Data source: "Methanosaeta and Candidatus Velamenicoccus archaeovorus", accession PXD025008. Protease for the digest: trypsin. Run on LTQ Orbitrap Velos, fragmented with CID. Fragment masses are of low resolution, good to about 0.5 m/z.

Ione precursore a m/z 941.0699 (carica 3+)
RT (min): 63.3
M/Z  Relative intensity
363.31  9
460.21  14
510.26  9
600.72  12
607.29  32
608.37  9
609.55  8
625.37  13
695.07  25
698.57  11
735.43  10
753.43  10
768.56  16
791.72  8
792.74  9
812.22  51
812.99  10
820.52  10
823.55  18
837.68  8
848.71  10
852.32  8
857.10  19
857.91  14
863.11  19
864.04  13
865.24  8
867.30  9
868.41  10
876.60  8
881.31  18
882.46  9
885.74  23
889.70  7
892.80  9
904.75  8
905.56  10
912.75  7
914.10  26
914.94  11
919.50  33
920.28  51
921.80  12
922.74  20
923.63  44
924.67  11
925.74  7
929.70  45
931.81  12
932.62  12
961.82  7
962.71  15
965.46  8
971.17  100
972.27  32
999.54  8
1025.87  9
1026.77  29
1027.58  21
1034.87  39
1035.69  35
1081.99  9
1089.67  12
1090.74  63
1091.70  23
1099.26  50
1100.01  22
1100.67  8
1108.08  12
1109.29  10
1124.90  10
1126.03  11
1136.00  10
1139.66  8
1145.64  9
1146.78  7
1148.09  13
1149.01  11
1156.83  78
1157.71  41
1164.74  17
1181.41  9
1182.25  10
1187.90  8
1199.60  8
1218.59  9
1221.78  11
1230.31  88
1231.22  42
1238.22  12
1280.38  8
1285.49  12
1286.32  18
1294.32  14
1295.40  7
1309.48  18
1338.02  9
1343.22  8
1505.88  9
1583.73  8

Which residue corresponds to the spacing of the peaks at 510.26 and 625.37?
Gap 115.11: aspartate (D), residue mass 115.03.

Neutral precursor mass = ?
Neutral mass: 2820.188 Da; formula: (m/z − 1.00728) × 3.

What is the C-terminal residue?
R, arginine.

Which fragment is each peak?
460.21 (y4); 607.29 (y5 +F); 823.55 (y7 +TD); 1089.67 (y9 +EH); 1218.59 (y10 +E); 695.07 (y12^2 +GI); 768.56 (y13^2 +F); 812.22 (y14^2 +S); 885.74 (y15^2 +F); 971.17 (y17^2 +GN); 1034.87 (y18^2 +Q); 1099.26 (y19^2 +Q); 1156.83 (y20^2 +D); 1294.32 (y22^2 +QF); 1338.02 (y23^2 +S); 510.26 (b4); 625.37 (b5 +D); 753.43 (b6 +Q); 881.31 (b7 +Q); 1199.60 (b10 +GNF); 1286.32 (b11 +S); 1108.08 (b19^2); 876.60 (y15-18^2); 920.28 (b8-18); 363.31 (y3 or b3); 1181.41 (b20^2 or b10-18); 1230.31 (y21^2 or b21^2); 608.37 (y5 isotope); 882.46 (b7 isotope)

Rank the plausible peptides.
M[Oxidation]SQFDQQGNFSFGIEEHTDFPGMR, probability 0.99

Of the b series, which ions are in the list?
b4, b5, b6, b7, b10, b11 and b19.